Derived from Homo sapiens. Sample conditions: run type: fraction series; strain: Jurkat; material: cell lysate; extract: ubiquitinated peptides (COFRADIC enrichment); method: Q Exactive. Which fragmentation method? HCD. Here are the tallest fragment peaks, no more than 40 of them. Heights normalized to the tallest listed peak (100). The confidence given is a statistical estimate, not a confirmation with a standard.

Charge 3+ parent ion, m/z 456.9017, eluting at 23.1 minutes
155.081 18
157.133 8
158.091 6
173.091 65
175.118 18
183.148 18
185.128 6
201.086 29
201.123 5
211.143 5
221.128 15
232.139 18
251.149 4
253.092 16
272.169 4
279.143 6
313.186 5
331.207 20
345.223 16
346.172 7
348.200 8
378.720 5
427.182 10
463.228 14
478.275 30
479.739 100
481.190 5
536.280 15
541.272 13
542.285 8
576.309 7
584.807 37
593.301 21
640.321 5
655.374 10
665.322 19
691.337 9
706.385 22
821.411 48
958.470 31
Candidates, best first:
  AEPIHDLDFVGR - 0.99
Elemental formula: C61H93N17O19
Theoretical neutral mass: 1367.6834 Da
Share of listed intensity explained: 77%
Backbone bonds with an ion: 10 of 11
Protein match: tRNA (guanine(26)-N(2))-dimethyltransferase (TRMT1, Q9NXH9)
Position in protein: 399-410
Fragment ions: 175.118 y1 | 232.139 y2 | 331.207 y3 | 478.275 y4 | 593.301 y5 | 706.385 y6 | 821.411 y7 | 958.470 y8 | 479.739 y8^2 | 536.280 y9^2 | 584.807 y10^2 | 201.086 b2 | 158.091 y1-17 | 640.321 y11-18^2 | 173.091 a2 | 183.148 int(PI-28) | 211.143 int(PI) | 251.149 int(IH) | 253.092 int(HD) | 348.200 int(PIH) | 463.228 int(PIHD) | 576.309 int(PIHDL) | 691.337 int(PIHDLD)